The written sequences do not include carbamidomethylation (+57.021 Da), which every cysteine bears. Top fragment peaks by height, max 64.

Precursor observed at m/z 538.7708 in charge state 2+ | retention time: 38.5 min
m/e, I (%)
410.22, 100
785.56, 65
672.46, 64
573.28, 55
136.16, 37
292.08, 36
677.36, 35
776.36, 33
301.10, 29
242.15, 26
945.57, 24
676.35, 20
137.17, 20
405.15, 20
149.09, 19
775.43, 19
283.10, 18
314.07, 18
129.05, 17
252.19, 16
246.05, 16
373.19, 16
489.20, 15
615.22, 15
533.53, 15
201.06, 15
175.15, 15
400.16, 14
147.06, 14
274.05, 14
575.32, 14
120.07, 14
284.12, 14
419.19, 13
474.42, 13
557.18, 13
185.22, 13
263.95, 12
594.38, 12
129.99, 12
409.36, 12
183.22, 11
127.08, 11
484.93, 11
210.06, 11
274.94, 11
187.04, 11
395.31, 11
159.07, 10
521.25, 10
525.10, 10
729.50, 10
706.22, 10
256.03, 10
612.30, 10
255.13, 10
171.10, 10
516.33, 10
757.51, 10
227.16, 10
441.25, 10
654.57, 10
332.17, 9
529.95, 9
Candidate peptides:
#1 MCLVYPASK[+8.0142]	0.99
Formula: C41[13C]6H77N9[15N]2O13S2 | Monoisotopic mass: 1075.5286 Da | Precursor error: -1.4 ppm | Cleavages seen: 6 of 8 | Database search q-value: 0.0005 | Order taken from the database: P6-A7, S8-K9
Ions assigned: 136.16 = immonium Y | 242.15 = y2 | 274.05 = b2-H2O | 292.08 = b2 | 405.15 = b3 | 410.22 = y4 | 529.95 = parent-H2O²⁺ | 573.28 = y5 | 672.46 = y6 | 785.56 = y7 | 945.57 = y8

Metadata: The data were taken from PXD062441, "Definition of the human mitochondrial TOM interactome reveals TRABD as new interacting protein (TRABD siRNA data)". The origin of the sample is Homo sapiens. Sample details: strain: HEK293 Flp-In T-REx; material: whole cell lysate; medium: SILAC DMEM high glucose with 10% dialyzed FBS; time: 72 h after siRNA transfection; silac mix: TRABD siRNA versus non-targeting siRNA. Proteins were digested with trypsin. Setup: Orbitrap Ascend, HCD. Expect fragment mass errors of up to 0.5 m/z.